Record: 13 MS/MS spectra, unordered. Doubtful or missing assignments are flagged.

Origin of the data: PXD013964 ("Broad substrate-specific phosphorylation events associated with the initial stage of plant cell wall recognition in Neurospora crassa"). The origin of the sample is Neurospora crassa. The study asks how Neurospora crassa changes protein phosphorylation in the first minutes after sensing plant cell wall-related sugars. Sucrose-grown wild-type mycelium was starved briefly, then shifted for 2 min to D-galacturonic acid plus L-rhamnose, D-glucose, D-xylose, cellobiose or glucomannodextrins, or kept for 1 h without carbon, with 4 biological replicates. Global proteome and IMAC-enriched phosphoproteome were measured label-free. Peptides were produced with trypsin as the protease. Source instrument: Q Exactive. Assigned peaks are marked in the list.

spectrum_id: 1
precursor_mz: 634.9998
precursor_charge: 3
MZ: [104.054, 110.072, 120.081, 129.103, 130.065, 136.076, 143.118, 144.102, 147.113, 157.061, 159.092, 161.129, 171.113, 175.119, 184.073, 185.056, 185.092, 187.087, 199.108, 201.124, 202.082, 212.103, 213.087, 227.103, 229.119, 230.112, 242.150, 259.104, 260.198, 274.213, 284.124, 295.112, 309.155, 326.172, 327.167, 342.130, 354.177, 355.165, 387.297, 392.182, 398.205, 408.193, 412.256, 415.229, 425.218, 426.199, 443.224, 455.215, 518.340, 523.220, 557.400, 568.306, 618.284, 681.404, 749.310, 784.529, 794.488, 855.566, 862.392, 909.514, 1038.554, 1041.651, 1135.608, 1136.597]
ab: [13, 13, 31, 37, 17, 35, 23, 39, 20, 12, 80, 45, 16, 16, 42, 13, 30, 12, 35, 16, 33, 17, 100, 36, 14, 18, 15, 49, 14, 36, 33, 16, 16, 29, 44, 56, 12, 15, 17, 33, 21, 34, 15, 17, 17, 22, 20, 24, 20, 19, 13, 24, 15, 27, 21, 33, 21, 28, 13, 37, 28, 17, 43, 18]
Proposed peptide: unidentified

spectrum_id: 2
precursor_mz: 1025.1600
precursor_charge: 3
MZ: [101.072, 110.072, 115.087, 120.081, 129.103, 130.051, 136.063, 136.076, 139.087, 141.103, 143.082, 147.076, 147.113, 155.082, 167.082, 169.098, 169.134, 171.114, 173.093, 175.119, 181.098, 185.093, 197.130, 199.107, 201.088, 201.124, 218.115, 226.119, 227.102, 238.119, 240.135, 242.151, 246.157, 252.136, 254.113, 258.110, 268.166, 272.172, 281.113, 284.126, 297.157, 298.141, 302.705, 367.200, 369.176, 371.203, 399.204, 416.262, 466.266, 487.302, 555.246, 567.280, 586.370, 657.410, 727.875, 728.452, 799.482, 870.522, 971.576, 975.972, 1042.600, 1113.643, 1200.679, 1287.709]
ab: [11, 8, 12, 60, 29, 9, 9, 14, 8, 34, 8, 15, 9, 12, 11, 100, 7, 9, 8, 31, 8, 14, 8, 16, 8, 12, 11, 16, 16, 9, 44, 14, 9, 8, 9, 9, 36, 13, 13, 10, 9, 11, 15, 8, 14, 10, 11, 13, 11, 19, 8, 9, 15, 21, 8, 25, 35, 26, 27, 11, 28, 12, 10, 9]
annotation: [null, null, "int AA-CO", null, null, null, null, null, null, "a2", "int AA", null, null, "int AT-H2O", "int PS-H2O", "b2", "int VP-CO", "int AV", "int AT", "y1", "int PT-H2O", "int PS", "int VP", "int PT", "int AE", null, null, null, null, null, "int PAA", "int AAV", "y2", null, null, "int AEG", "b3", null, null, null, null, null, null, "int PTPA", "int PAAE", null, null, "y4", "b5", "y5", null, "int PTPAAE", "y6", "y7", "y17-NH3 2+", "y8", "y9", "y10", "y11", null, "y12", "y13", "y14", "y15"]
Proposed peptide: PAVPTPAAEGAMGDVGT(+79.97)PSSSAATAAAAVAAVAR, 0.55; alternatively PAVPT(+79.97)PAAEGAMGDVGTPSSSAATAAAAVAAVAR, 0.25; alternatively PAVPTPAAEGAMGDVGTPS(+79.97)SSAATAAAAVAAVAR, 0.15
The fragments leave the site open.

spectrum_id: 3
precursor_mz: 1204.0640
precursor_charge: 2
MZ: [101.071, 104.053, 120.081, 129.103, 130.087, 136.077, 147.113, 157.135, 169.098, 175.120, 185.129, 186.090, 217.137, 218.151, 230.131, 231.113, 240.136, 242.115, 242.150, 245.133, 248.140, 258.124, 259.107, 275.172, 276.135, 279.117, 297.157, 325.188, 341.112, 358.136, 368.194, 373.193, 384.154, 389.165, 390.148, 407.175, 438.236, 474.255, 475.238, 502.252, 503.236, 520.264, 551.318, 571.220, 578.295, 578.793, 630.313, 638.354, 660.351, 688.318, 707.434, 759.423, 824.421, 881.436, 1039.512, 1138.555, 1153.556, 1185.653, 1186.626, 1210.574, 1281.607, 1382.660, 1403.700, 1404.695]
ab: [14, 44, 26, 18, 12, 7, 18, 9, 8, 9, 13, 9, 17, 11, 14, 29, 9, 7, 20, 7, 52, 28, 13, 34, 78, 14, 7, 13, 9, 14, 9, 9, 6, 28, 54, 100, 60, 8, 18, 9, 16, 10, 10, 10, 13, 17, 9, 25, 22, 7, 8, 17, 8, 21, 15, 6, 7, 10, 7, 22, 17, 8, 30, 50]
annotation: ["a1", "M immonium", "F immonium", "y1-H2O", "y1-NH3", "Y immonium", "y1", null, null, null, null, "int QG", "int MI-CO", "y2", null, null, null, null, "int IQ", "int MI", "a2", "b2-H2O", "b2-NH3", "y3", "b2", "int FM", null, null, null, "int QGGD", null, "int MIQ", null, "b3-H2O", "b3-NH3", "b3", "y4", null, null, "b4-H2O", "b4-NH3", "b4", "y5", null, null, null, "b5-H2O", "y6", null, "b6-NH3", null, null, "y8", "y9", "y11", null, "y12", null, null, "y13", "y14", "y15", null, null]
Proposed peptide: QFMIQGGDFTAGNGTGGESIYGAK isolated at M+1, 0.99
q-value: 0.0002

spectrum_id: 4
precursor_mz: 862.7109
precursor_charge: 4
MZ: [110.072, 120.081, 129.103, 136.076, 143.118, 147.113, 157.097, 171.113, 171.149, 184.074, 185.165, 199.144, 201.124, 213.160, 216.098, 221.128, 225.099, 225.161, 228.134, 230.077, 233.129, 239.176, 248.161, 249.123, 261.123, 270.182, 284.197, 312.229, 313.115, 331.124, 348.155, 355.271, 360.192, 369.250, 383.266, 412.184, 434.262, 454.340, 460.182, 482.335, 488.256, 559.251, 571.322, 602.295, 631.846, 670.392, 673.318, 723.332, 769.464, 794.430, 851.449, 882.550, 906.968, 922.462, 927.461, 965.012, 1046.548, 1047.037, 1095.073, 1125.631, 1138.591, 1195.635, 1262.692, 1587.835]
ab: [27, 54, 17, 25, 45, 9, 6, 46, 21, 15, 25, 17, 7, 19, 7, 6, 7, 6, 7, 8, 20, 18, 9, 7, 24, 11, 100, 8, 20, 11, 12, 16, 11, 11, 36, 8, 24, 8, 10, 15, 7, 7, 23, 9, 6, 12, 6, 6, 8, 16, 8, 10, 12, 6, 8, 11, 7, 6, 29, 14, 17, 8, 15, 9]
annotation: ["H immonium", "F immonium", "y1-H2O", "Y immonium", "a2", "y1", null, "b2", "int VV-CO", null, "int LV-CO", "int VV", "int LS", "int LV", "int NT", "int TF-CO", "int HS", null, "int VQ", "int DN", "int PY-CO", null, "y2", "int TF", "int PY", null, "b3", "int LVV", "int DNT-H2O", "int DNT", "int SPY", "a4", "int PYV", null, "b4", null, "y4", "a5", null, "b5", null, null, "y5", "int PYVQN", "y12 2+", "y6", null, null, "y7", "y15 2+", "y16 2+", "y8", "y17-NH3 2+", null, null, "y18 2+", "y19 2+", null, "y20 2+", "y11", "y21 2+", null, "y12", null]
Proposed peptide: GILVVVDNTFLSPYVQNPLDHGADIVVHSVTK isolated at M+1, 0.60; alternatively GILVVVDN(+0.98)TFLSPYVQNPLDHGADIVVHSVTK, 0.40
The extra dalton could be deamidation or an isotope peak.

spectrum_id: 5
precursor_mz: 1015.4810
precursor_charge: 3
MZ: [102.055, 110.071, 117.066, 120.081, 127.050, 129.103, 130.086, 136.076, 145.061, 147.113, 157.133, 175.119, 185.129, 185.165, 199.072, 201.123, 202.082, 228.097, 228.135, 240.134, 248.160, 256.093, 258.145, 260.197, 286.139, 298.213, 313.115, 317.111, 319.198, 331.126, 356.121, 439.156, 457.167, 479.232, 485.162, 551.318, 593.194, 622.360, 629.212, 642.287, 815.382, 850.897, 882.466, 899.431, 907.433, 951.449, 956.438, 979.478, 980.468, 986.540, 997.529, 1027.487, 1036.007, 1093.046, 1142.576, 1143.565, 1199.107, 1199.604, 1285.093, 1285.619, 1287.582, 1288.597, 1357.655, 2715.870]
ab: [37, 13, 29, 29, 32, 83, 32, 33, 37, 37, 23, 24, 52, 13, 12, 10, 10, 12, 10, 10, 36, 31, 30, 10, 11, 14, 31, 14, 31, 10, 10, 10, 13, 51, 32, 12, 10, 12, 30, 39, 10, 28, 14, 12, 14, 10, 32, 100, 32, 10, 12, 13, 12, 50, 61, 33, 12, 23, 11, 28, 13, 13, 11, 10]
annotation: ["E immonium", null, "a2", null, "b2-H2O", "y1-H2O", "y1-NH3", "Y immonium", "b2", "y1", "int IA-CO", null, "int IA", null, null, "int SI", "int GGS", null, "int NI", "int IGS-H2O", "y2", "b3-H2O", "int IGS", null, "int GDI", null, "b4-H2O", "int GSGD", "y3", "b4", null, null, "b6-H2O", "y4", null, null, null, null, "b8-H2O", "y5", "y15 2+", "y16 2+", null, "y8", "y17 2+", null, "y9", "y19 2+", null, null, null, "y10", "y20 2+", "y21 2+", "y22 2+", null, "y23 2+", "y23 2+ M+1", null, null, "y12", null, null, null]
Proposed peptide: GSEGGSGDIVNIGSIAGREPYAGGSIYC(+57.02)ATK isolated at M+1, 0.20; alternatively GSEGGSGDIVN(+0.98)IGSIAGREPYAGGSIYC(+57.02)ATK, 0.10; alternatively other, 0.70
The extra dalton could be deamidation or an isotope peak.

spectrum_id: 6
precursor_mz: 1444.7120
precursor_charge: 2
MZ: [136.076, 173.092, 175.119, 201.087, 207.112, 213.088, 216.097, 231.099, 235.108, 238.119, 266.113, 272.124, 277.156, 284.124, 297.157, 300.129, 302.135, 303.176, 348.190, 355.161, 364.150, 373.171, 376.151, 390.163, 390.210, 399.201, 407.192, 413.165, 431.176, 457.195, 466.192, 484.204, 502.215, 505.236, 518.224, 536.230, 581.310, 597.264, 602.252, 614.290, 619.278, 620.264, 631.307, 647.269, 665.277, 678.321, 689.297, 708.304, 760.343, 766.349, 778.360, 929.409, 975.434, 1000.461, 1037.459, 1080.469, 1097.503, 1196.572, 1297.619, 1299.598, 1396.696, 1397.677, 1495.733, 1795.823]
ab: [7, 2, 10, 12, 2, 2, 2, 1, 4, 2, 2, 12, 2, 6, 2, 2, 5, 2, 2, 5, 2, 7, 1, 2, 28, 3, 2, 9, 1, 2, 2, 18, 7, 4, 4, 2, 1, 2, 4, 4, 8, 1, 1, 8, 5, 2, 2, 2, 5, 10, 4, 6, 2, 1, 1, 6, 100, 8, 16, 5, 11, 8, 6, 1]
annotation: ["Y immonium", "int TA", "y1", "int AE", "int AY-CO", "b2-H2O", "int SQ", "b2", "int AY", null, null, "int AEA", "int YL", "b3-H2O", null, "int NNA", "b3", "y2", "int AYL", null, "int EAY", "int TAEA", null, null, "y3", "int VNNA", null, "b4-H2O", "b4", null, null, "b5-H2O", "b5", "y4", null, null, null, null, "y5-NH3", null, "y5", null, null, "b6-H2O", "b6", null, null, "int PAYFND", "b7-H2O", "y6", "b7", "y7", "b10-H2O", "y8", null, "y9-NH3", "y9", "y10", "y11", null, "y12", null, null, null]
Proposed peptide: ETAEAYLGGTVNNAVVTVPAYFNDSQR isolated at M+2, 0.90; alternatively ETAEAYLGGTVNN(+0.98)AVVTVPAYFNDSQR isolated at M+1, 0.05
The extra dalton could be deamidation or an isotope peak.
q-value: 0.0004

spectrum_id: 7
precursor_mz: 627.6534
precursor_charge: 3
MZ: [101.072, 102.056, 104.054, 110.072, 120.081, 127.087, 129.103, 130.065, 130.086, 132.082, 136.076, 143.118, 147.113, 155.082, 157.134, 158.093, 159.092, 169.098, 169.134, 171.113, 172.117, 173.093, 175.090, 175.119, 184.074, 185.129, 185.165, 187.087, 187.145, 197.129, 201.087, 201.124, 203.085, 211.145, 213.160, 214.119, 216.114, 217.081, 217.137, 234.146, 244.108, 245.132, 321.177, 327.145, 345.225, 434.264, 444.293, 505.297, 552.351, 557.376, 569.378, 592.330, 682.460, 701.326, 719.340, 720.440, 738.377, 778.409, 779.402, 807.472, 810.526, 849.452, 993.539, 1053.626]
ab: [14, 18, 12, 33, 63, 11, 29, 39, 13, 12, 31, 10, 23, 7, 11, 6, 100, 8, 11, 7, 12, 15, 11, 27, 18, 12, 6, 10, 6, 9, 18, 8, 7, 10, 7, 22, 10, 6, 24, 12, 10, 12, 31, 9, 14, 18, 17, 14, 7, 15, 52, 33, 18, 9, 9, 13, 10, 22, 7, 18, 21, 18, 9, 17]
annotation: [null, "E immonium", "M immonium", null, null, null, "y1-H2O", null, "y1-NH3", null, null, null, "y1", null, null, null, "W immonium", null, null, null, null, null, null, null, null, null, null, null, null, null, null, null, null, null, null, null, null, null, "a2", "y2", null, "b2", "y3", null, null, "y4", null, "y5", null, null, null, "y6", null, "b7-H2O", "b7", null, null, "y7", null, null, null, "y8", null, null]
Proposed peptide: MLSNTTAIAEAWSALSSK, 0.99
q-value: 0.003; Specificity: one end was not made by the enzyme

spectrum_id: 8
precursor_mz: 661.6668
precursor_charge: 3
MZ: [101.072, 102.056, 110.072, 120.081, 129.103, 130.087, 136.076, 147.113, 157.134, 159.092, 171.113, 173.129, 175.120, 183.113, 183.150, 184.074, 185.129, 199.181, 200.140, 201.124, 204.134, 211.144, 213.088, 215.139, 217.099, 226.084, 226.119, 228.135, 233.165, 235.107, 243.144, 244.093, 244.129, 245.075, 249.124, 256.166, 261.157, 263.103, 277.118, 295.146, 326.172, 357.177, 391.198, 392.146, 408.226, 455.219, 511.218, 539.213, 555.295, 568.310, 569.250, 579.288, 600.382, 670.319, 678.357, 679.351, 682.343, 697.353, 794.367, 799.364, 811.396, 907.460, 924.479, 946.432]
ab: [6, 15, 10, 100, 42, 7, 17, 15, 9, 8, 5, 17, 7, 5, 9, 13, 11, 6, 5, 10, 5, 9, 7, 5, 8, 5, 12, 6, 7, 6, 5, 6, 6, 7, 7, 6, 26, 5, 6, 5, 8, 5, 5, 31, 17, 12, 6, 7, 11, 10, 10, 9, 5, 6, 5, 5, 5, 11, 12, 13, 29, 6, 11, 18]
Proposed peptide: not identified

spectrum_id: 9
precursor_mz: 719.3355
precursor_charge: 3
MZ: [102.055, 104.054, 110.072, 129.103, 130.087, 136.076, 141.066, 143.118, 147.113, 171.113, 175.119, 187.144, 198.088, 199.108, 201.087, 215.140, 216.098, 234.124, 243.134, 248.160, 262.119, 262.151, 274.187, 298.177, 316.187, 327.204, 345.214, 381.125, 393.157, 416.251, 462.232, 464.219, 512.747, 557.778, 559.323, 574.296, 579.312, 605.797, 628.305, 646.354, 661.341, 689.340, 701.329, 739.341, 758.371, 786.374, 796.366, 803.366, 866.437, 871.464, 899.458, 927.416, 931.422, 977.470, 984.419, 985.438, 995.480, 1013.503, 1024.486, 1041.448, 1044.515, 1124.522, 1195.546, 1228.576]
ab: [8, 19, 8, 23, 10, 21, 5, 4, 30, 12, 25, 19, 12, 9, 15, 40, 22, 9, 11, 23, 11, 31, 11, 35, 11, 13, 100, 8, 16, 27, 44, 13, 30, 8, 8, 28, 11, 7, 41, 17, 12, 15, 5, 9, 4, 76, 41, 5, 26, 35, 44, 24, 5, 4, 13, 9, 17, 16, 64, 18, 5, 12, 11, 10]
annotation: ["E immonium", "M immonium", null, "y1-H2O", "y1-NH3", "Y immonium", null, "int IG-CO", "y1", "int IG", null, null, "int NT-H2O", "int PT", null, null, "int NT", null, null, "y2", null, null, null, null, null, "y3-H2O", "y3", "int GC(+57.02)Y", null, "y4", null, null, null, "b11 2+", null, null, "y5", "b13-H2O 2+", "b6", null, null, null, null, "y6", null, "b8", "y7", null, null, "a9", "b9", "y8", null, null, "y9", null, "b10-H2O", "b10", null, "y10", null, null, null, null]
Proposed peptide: RIGEGDTGLNTGGMGC(+57.02)YAPTK isolated at M+1, 0.99
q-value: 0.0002

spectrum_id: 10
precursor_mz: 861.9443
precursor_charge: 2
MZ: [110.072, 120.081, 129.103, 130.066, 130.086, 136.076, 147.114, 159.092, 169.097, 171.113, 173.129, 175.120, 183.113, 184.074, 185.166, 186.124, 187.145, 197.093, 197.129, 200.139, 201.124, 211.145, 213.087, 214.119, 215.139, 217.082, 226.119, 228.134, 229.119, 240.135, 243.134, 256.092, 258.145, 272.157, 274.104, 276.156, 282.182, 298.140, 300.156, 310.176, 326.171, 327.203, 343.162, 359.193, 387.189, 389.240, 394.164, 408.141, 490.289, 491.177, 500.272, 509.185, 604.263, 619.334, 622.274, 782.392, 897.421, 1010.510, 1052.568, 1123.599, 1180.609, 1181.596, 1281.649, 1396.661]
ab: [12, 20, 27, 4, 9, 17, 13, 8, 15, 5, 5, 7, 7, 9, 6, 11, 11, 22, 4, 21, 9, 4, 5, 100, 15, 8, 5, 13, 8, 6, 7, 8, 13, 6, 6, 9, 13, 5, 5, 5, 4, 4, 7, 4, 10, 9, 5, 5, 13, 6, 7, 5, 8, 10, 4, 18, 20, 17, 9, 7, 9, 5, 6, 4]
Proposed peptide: not identified

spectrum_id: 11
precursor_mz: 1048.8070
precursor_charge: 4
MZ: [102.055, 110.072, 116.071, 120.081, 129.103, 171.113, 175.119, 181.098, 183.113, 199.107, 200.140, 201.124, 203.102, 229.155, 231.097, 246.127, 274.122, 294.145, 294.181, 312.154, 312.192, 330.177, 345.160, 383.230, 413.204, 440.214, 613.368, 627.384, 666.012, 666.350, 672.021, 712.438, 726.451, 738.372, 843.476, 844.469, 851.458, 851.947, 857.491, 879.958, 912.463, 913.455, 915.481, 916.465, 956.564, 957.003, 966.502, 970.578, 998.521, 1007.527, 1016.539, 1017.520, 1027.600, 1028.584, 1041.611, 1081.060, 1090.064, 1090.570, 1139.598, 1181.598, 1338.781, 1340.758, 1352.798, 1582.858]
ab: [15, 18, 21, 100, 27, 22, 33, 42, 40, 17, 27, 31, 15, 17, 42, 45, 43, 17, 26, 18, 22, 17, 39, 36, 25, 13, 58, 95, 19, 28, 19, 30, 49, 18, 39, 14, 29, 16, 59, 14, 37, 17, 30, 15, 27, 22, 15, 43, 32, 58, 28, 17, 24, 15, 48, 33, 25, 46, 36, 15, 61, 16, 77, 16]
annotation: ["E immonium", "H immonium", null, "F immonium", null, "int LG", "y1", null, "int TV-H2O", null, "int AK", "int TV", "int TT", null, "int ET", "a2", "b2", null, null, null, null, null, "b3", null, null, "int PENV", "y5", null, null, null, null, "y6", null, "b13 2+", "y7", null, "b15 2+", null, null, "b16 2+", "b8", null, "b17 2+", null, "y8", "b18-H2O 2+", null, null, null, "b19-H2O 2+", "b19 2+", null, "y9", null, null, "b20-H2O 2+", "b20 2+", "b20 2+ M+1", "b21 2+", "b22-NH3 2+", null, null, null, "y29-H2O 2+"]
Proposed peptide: C(+57.02)IAKPENVPETVHLLGATTFVTEVTEP(+15.99)TLALMVPLLDR isolated at M+1, 0.90

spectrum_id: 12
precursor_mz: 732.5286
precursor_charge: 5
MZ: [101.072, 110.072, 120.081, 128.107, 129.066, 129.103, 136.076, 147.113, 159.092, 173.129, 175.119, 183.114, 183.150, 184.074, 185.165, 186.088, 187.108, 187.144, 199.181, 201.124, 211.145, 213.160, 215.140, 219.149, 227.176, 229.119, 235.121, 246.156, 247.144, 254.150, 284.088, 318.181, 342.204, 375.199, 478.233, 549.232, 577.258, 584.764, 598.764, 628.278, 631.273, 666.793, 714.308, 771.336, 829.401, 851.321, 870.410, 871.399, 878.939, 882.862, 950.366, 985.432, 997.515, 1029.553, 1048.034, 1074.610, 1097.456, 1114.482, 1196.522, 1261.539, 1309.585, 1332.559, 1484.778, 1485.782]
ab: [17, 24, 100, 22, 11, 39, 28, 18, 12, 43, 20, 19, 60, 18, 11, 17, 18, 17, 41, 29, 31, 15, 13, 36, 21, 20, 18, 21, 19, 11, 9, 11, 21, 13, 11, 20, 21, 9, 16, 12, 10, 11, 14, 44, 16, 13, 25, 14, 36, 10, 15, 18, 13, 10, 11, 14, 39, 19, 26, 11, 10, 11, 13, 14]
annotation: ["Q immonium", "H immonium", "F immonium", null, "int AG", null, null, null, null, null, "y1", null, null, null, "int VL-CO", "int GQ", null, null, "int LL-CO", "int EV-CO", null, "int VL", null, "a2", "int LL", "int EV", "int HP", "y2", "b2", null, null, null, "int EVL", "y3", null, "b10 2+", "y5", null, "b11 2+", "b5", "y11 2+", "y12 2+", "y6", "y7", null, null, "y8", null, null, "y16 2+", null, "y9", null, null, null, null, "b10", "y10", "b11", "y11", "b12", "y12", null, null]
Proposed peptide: FVDEHPGGEEVLLDVAGQDSTEAFEDVGHSDEAR isolated at M+2, 0.75; alternatively FVDEHPGGEEVLLDVAGQ(+0.98)DSTEAFEDVGHSDEAR isolated at M+1, 0.20
The extra dalton could be deamidation or an isotope peak.

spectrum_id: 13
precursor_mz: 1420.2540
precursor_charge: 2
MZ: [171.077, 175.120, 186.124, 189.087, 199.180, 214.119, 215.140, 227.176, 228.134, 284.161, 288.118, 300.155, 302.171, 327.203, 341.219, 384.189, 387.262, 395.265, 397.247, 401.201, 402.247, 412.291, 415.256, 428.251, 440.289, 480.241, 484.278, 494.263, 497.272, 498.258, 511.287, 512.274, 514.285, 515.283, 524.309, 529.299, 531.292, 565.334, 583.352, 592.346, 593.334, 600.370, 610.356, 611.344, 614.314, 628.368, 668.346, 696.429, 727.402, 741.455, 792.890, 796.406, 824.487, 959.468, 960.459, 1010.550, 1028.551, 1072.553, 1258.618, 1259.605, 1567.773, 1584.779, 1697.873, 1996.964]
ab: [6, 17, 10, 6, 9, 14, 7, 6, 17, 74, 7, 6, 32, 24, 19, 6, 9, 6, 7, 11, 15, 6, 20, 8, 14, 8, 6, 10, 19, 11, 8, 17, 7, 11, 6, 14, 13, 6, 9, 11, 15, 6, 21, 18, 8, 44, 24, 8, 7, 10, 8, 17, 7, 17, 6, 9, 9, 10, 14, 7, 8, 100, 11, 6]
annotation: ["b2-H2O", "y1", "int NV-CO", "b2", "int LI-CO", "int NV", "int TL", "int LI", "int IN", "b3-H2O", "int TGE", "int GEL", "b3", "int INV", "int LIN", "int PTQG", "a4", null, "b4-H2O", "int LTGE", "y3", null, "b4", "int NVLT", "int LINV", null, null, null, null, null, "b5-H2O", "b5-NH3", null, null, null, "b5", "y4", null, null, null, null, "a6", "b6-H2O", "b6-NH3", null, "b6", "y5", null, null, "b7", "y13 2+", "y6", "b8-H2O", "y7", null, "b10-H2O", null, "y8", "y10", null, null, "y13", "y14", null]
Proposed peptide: STLINVLTGELIPTQGEIYQHENIR isolated at M+1, 0.99
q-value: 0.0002